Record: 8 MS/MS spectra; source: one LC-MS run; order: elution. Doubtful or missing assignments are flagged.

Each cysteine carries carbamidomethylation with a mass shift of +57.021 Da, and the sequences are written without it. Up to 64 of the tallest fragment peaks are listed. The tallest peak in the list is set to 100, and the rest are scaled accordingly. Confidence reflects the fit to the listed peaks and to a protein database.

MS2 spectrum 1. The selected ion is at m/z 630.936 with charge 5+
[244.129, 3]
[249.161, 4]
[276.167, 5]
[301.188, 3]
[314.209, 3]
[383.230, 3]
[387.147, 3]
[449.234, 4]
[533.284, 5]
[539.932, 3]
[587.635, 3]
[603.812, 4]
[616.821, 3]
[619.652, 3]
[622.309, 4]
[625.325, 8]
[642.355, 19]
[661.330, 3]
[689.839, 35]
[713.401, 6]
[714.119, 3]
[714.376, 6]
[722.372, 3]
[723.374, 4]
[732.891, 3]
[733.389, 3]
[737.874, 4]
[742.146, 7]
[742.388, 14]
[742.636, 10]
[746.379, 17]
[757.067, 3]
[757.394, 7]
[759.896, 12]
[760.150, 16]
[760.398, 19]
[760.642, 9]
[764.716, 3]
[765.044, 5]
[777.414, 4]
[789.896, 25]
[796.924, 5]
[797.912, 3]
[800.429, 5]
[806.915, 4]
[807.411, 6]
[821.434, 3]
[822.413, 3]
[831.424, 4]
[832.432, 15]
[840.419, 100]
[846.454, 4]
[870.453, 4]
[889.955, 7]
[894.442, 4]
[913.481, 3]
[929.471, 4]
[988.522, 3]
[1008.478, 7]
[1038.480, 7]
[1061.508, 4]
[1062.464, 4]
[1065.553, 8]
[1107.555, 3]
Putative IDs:
1. IALDKNPETRPSAAQLLEHPFVSSVTSNK selected as M+1, fairly confident
Bonds covered: 9 of 28; Order not fixed by the main ion series: I1-K5, P7-E8, T9-A14, L16-H19, P20-F21, S23-V25, T26-K29
What each peak is:
[244.129, 3] (y(2)-17)
[249.161, 4] (?)
[276.167, 5] (?)
[301.188, 3] (?)
[314.209, 3] (?)
[383.230, 3] (?)
[387.147, 3] (?)
[449.234, 4] (y(4))
[533.284, 5] (y(10)^2+)
[539.932, 3] (?)
[587.635, 3] (?)
[603.812, 4] (?)
[616.821, 3] (?)
[619.652, 3] (?)
[622.309, 4] (?)
[625.325, 8] (?)
[642.355, 19] (?)
[661.330, 3] (?)
[689.839, 35] (?)
[713.401, 6] (?)
[714.119, 3] (?)
[714.376, 6] (?)
[722.372, 3] (y(7))
[723.374, 4] (y(7) iso1)
[732.891, 3] (b(14)^2+)
[733.389, 3] (b(14)^2+ iso1)
[737.874, 4] (?)
[742.146, 7] (?)
[742.388, 14] (?)
[742.636, 10] (?)
[746.379, 17] (?)
[757.067, 3] (y(21)^3+)
[757.394, 7] (?)
[759.896, 12] (?)
[760.150, 16] (?)
[760.398, 19] (?)
[760.642, 9] (?)
[764.716, 3] (?)
[765.044, 5] (?)
[777.414, 4] (?)
[789.896, 25] (?)
[796.924, 5] (b(15)^2+)
[797.912, 3] (?)
[800.429, 5] (?)
[806.915, 4] (?)
[807.411, 6] (?)
[821.434, 3] (y(8))
[822.413, 3] (?)
[831.424, 4] (?)
[832.432, 15] (y(23)^3+)
[840.419, 100] (?)
[846.454, 4] (?)
[870.453, 4] (y(24)^3+)
[889.955, 7] (?)
[894.442, 4] (?)
[913.481, 3] (?)
[929.471, 4] (?)
[988.522, 3] (?)
[1008.478, 7] (?)
[1038.480, 7] (?)
[1061.508, 4] (?)
[1062.464, 4] (?)
[1065.553, 8] (y(10))
[1107.555, 3] (?)

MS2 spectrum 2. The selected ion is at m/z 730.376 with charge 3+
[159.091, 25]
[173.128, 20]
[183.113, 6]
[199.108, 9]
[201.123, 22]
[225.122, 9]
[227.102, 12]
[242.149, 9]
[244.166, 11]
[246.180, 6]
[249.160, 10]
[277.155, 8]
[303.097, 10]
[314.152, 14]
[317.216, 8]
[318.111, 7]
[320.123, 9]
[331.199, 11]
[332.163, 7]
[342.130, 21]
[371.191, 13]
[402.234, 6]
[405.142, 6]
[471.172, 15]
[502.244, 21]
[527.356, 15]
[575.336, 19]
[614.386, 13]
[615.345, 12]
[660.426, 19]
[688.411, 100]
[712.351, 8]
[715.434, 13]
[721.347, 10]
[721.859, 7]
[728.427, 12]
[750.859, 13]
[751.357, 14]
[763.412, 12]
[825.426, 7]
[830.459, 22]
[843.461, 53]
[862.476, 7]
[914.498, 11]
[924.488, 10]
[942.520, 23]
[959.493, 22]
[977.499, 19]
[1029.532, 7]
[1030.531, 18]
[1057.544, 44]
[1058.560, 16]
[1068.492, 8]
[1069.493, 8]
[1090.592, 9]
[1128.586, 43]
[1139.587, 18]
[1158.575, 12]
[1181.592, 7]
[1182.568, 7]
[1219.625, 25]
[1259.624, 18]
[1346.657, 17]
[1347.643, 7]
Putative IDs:
1. RVTFALPEDEAEDTSPLAVK selected as M+1, confident
Bonds covered: 12 of 19; Order not fixed by the main ion series: R1-A5, P7-E8, P16-L17, V19-K20
What each peak is:
[159.091, 25] (?)
[173.128, 20] (?)
[183.113, 6] (?)
[199.108, 9] (?)
[201.123, 22] (?)
[225.122, 9] (?)
[227.102, 12] (?)
[242.149, 9] (?)
[244.166, 11] (?)
[246.180, 6] (y(2))
[249.160, 10] (?)
[277.155, 8] (?)
[303.097, 10] (?)
[314.152, 14] (?)
[317.216, 8] (y(3))
[318.111, 7] (?)
[320.123, 9] (?)
[331.199, 11] (?)
[332.163, 7] (?)
[342.130, 21] (PED internal)
[371.191, 13] (?)
[402.234, 6] (?)
[405.142, 6] (?)
[471.172, 15] (PEDE internal)
[502.244, 21] (?)
[527.356, 15] (y(5))
[575.336, 19] (b(5))
[614.386, 13] (y(6))
[615.345, 12] (?)
[660.426, 19] (?)
[688.411, 100] (b(6))
[712.351, 8] (?)
[715.434, 13] (y(7))
[721.347, 10] (?)
[721.859, 7] (?)
[728.427, 12] (?)
[750.859, 13] (y(14)^2+)
[751.357, 14] (y(14)^2+ iso1)
[763.412, 12] (?)
[825.426, 7] (?)
[830.459, 22] (y(8))
[843.461, 53] (?)
[862.476, 7] (?)
[914.498, 11] (b(8))
[924.488, 10] (?)
[942.520, 23] (?)
[959.493, 22] (y(9))
[977.499, 19] (?)
[1029.532, 7] (b(9))
[1030.531, 18] (y(10))
[1057.544, 44] (?)
[1058.560, 16] (?)
[1068.492, 8] (?)
[1069.493, 8] (?)
[1090.592, 9] (?)
[1128.586, 43] (?)
[1139.587, 18] (?)
[1158.575, 12] (b(10))
[1181.592, 7] (?)
[1182.568, 7] (?)
[1219.625, 25] (?)
[1259.624, 18] (?)
[1346.657, 17] (?)
[1347.643, 7] (?)

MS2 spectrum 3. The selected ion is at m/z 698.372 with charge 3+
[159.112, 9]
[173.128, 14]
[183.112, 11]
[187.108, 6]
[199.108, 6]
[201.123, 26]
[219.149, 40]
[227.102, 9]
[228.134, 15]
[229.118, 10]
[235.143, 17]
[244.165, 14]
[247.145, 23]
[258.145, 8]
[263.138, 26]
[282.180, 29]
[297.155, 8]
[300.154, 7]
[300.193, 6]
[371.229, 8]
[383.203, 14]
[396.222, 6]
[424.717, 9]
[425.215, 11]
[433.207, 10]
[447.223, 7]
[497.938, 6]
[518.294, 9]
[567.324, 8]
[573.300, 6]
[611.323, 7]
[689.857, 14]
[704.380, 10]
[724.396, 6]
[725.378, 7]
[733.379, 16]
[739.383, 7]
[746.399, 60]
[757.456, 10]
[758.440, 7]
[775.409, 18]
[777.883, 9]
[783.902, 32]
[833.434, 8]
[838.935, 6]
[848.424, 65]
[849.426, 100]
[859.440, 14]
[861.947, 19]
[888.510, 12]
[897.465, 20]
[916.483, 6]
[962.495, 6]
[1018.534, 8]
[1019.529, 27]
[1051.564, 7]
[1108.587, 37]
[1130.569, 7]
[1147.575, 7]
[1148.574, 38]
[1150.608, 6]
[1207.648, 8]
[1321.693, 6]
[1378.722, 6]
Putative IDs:
1. ISVAGVTSGNVGYLAHAIHQV, confident
Bonds covered: 16 of 20; Specificity: one end was not made by the enzyme; Order not fixed by the main ion series: I1-S2, A17-I18, H19-V21
What each peak is:
[159.112, 9] (?)
[173.128, 14] (a(2))
[183.112, 11] (b(2)-18)
[187.108, 6] (?)
[199.108, 6] (?)
[201.123, 26] (b(2))
[219.149, 40] (?)
[227.102, 9] (?)
[228.134, 15] (y(2)-18)
[229.118, 10] (y(2)-17)
[235.143, 17] (?)
[244.165, 14] (?)
[247.145, 23] (?)
[258.145, 8] (SVA internal)
[263.138, 26] (?)
[282.180, 29] (b(3)-18)
[297.155, 8] (?)
[300.154, 7] (?)
[300.193, 6] (b(3))
[371.229, 8] (b(4))
[383.203, 14] (y(3))
[396.222, 6] (?)
[424.717, 9] (?)
[425.215, 11] (?)
[433.207, 10] (?)
[447.223, 7] (?)
[497.938, 6] (?)
[518.294, 9] (?)
[567.324, 8] (y(5))
[573.300, 6] (?)
[611.323, 7] (?)
[689.857, 14] (y(13)^2+)
[704.380, 10] (y(6))
[724.396, 6] (?)
[725.378, 7] (?)
[733.379, 16] (y(14)^2+)
[739.383, 7] (?)
[746.399, 60] (?)
[757.456, 10] (?)
[758.440, 7] (?)
[775.409, 18] (y(7))
[777.883, 9] (?)
[783.902, 32] (y(15)^2+)
[833.434, 8] (y(16)^2+)
[838.935, 6] (?)
[848.424, 65] (?)
[849.426, 100] (?)
[859.440, 14] (?)
[861.947, 19] (y(17)^2+)
[888.510, 12] (y(8))
[897.465, 20] (y(18)^2+)
[916.483, 6] (?)
[962.495, 6] (?)
[1018.534, 8] (?)
[1019.529, 27] (?)
[1051.564, 7] (y(9))
[1108.587, 37] (y(10))
[1130.569, 7] (?)
[1147.575, 7] (?)
[1148.574, 38] (?)
[1150.608, 6] (?)
[1207.648, 8] (y(11))
[1321.693, 6] (y(12))
[1378.722, 6] (y(13))

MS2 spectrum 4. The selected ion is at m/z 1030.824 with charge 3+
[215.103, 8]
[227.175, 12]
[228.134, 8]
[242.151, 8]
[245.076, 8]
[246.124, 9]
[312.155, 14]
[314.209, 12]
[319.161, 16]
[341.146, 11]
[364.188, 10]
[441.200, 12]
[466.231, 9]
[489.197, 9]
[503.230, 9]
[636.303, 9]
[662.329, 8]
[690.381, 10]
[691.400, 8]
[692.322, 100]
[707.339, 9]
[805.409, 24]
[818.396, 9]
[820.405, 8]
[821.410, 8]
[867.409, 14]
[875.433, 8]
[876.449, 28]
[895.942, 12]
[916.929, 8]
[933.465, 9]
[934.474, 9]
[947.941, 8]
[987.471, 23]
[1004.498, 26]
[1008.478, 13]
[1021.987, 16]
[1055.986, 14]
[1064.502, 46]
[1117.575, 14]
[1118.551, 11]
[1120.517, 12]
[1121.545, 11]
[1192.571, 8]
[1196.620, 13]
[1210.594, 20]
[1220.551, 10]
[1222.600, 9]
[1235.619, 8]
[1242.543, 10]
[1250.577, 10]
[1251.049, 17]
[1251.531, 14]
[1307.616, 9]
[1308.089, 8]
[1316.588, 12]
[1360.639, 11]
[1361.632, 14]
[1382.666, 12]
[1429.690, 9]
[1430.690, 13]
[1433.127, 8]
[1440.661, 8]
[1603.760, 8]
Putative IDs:
1. LLSYINEEPQDANGYFNLGMLAMDDKK selected as M+1, leaning
2. LLSYIN[+0.9840]EEPQDANGYFNLGMLAMDDKK, doubtful
What each peak is (first sequence):
[215.103, 8] (?)
[227.175, 12] (b(2))
[228.134, 8] (?)
[242.151, 8] (?)
[245.076, 8] (?)
[246.124, 9] (?)
[312.155, 14] (?)
[314.209, 12] (b(3))
[319.161, 16] (?)
[341.146, 11] (?)
[364.188, 10] (?)
[441.200, 12] (?)
[466.231, 9] (?)
[489.197, 9] (?)
[503.230, 9] (?)
[636.303, 9] (y(5))
[662.329, 8] (?)
[690.381, 10] (?)
[691.400, 8] (?)
[692.322, 100] (?)
[707.339, 9] (y(6))
[805.409, 24] (?)
[818.396, 9] (?)
[820.405, 8] (?)
[821.410, 8] (?)
[867.409, 14] (?)
[875.433, 8] (?)
[876.449, 28] (?)
[895.942, 12] (?)
[916.929, 8] (?)
[933.465, 9] (y(8)-18)
[934.474, 9] (y(8)-18 iso1)
[947.941, 8] (?)
[987.471, 23] (?)
[1004.498, 26] (?)
[1008.478, 13] (y(9))
[1021.987, 16] (?)
[1055.986, 14] (y(19)-17^2+)
[1064.502, 46] (y(19)^2+)
[1117.575, 14] (?)
[1118.551, 11] (?)
[1120.517, 12] (y(20)-17^2+)
[1121.545, 11] (?)
[1192.571, 8] (?)
[1196.620, 13] (?)
[1210.594, 20] (?)
[1220.551, 10] (?)
[1222.600, 9] (?)
[1235.619, 8] (y(11))
[1242.543, 10] (?)
[1250.577, 10] (y(22)^2+)
[1251.049, 17] (?)
[1251.531, 14] (?)
[1307.616, 9] (?)
[1308.089, 8] (?)
[1316.588, 12] (?)
[1360.639, 11] (?)
[1361.632, 14] (?)
[1382.666, 12] (y(12))
[1429.690, 9] (?)
[1430.690, 13] (?)
[1433.127, 8] (?)
[1440.661, 8] (?)
[1603.760, 8] (?)

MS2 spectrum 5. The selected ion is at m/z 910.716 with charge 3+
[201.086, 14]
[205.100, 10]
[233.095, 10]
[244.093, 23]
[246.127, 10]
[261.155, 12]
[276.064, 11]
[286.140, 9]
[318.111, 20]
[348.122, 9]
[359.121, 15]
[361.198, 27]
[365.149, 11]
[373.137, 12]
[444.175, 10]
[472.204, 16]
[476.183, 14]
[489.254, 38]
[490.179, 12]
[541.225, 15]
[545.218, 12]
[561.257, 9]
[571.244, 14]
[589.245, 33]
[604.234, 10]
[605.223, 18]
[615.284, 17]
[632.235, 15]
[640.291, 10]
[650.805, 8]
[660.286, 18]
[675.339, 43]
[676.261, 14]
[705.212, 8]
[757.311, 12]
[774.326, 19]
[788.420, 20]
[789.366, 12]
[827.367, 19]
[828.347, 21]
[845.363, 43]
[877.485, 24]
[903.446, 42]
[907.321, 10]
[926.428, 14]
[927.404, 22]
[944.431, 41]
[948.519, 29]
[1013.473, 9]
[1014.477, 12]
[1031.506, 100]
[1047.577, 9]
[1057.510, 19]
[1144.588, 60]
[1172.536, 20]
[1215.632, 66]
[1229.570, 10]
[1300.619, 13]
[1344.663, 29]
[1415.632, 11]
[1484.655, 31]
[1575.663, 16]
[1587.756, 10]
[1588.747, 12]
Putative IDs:
1. GNCEDEPMDSTMEDAVAGDFALINK selected as M+1, tentative
What each peak is:
[201.086, 14] (?)
[205.100, 10] (?)
[233.095, 10] (?)
[244.093, 23] (?)
[246.127, 10] (?)
[261.155, 12] (y(2))
[276.064, 11] (?)
[286.140, 9] (?)
[318.111, 20] (?)
[348.122, 9] (?)
[359.121, 15] (?)
[361.198, 27] (?)
[365.149, 11] (?)
[373.137, 12] (?)
[444.175, 10] (?)
[472.204, 16] (?)
[476.183, 14] (?)
[489.254, 38] (?)
[490.179, 12] (?)
[541.225, 15] (?)
[545.218, 12] (?)
[561.257, 9] (?)
[571.244, 14] (?)
[589.245, 33] (?)
[604.234, 10] (?)
[605.223, 18] (?)
[615.284, 17] (?)
[632.235, 15] (?)
[640.291, 10] (?)
[650.805, 8] (?)
[660.286, 18] (?)
[675.339, 43] (?)
[676.261, 14] (?)
[705.212, 8] (b(6))
[757.311, 12] (?)
[774.326, 19] (?)
[788.420, 20] (?)
[789.366, 12] (y(15)-17^2+)
[827.367, 19] (?)
[828.347, 21] (?)
[845.363, 43] (?)
[877.485, 24] (y(8))
[903.446, 42] (?)
[907.321, 10] (?)
[926.428, 14] (?)
[927.404, 22] (?)
[944.431, 41] (?)
[948.519, 29] (y(9))
[1013.473, 9] (?)
[1014.477, 12] (?)
[1031.506, 100] (?)
[1047.577, 9] (y(10))
[1057.510, 19] (?)
[1144.588, 60] (?)
[1172.536, 20] (?)
[1215.632, 66] (y(12)-18)
[1229.570, 10] (?)
[1300.619, 13] (?)
[1344.663, 29] (y(13)-18)
[1415.632, 11] (?)
[1484.655, 31] (?)
[1575.663, 16] (?)
[1587.756, 10] (?)
[1588.747, 12] (?)

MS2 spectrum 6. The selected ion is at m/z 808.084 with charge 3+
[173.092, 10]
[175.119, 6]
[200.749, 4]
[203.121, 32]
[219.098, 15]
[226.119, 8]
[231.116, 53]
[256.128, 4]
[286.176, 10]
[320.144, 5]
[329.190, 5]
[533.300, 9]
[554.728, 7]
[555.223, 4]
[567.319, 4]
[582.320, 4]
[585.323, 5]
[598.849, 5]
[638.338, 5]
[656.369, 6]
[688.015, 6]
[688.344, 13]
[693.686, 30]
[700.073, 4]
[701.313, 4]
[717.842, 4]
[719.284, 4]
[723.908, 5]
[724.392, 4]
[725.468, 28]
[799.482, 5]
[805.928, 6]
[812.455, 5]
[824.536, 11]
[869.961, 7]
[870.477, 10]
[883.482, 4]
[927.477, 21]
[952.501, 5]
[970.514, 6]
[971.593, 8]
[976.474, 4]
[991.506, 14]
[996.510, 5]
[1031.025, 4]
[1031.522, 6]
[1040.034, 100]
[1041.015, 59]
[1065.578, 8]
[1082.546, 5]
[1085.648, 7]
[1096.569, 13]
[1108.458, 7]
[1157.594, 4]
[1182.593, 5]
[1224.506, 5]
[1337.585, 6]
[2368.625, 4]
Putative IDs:
1. VMIPQDEYPEINFVGLLIGPR, carrying a sodium ion in place of a proton (+21.982 Da) at an undetermined site, fairly confident
What each peak is:
[173.092, 10] (?)
[175.119, 6] (y(1))
[200.749, 4] (?)
[203.121, 32] (a(2))
[219.098, 15] (?)
[226.119, 8] (PQ internal)
[231.116, 53] (b(2))
[256.128, 4] (?)
[286.176, 10] (?)
[320.144, 5] (?)
[329.190, 5] (y(3))
[533.300, 9] (?)
[554.728, 7] (?)
[555.223, 4] (?)
[567.319, 4] (?)
[582.320, 4] (?)
[585.323, 5] (?)
[598.849, 5] (?)
[638.338, 5] (?)
[656.369, 6] (?)
[688.015, 6] (?)
[688.344, 13] (?)
[693.686, 30] (y(18)^3+)
[700.073, 4] (?)
[701.313, 4] (?)
[717.842, 4] (?)
[719.284, 4] (?)
[723.908, 5] (y(13)^2+)
[724.392, 4] (?)
[725.468, 28] (y(7))
[799.482, 5] (?)
[805.928, 6] (?)
[812.455, 5] (?)
[824.536, 11] (y(8))
[869.961, 7] (y(15)^2+)
[870.477, 10] (?)
[883.482, 4] (?)
[927.477, 21] (y(16)^2+)
[952.501, 5] (?)
[970.514, 6] (?)
[971.593, 8] (y(9))
[976.474, 4] (?)
[991.506, 14] (y(17)^2+)
[996.510, 5] (?)
[1031.025, 4] (y(18)-18^2+)
[1031.522, 6] (y(18)-17^2+)
[1040.034, 100] (y(18)^2+)
[1041.015, 59] (?)
[1065.578, 8] (?)
[1082.546, 5] (?)
[1085.648, 7] (y(10))
[1096.569, 13] (y(19)^2+)
[1108.458, 7] (?)
[1157.594, 4] (?)
[1182.593, 5] (?)
[1224.506, 5] (b(10))
[1337.585, 6] (b(11))
[2368.625, 4] (?)

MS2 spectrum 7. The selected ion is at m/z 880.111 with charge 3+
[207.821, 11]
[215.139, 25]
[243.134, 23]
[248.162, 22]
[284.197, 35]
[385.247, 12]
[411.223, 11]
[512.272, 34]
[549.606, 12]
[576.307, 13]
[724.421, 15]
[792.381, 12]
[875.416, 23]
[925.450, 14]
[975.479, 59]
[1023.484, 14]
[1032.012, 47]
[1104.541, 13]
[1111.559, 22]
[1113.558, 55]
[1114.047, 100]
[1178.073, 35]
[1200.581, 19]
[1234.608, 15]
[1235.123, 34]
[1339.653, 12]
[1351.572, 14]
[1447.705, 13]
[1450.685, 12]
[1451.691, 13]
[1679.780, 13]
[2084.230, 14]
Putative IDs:
1. GILEYLTVAEVVETMEDLVTYTK and a sodium ion in place of a proton (+21.982 Da), position not fixed by the fragments, fairly confident
What each peak is:
[207.821, 11] (?)
[215.139, 25] (LT internal)
[243.134, 23] (LE internal)
[248.162, 22] (y(2))
[284.197, 35] (b(3))
[385.247, 12] (LTVA internal)
[411.223, 11] (y(3))
[512.272, 34] (y(4))
[549.606, 12] (?)
[576.307, 13] (b(5))
[724.421, 15] (y(6))
[792.381, 12] (?)
[875.416, 23] (y(15)^2+)
[925.450, 14] (?)
[975.479, 59] (y(17)^2+)
[1023.484, 14] (y(18)-17^2+)
[1032.012, 47] (y(18)^2+)
[1104.541, 13] (y(19)-18^2+)
[1111.559, 22] (?)
[1113.558, 55] (y(19)^2+)
[1114.047, 100] (?)
[1178.073, 35] (y(20)^2+)
[1200.581, 19] (y(10))
[1234.608, 15] (y(21)^2+)
[1235.123, 34] (?)
[1339.653, 12] (?)
[1351.572, 14] (?)
[1447.705, 13] (?)
[1450.685, 12] (y(12))
[1451.691, 13] (y(12) iso1)
[1679.780, 13] (?)
[2084.230, 14] (?)

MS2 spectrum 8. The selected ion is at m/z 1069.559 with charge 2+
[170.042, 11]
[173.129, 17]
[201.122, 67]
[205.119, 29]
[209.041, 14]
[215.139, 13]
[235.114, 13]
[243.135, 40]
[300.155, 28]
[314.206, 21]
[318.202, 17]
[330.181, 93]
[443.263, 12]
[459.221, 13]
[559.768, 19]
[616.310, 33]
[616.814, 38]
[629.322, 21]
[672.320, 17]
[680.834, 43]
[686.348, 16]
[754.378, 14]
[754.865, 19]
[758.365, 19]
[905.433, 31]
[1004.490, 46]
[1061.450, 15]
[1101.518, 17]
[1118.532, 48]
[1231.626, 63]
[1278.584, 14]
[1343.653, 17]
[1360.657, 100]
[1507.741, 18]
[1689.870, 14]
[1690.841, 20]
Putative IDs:
1. IEGLTDEFVNLEFLSLISV, confident
Bonds covered: 12 of 18; Specificity: one end was not made by the enzyme; Order not fixed by the main ion series: I1-E2, L4-D6, L14-L16, S18-V19
What each peak is:
[170.042, 11] (?)
[173.129, 17] (LS-28 internal)
[201.122, 67] (LS internal)
[205.119, 29] (y(2))
[209.041, 14] (?)
[215.139, 13] (a(2))
[235.114, 13] (?)
[243.135, 40] (b(2))
[300.155, 28] (b(3))
[314.206, 21] (LSL internal)
[318.202, 17] (y(3))
[330.181, 93] (?)
[443.263, 12] (?)
[459.221, 13] (?)
[559.768, 19] (?)
[616.310, 33] (?)
[616.814, 38] (?)
[629.322, 21] (b(6))
[672.320, 17] (?)
[680.834, 43] (?)
[686.348, 16] (?)
[754.378, 14] (?)
[754.865, 19] (?)
[758.365, 19] (b(7))
[905.433, 31] (b(8))
[1004.490, 46] (b(9))
[1061.450, 15] (?)
[1101.518, 17] (b(10)-17)
[1118.532, 48] (b(10))
[1231.626, 63] (b(11))
[1278.584, 14] (?)
[1343.653, 17] (b(12)-17)
[1360.657, 100] (b(12))
[1507.741, 18] (b(13))
[1689.870, 14] (b(15)-18)
[1690.841, 20] (b(15)-17)

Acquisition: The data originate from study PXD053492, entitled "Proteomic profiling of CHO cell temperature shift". Sample origin: Cricetulus griseus. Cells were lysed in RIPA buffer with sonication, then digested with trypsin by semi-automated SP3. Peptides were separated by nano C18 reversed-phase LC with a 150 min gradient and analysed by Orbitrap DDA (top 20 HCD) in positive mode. Experimental condition: strain: CHO-K1 (monoclonal antibody producing); material: cells; medium: SFM-II; treatment: 37 °C (no shift). Protein digestion was performed with trypsin. These are HCD spectra acquired on Orbitrap Eclipse.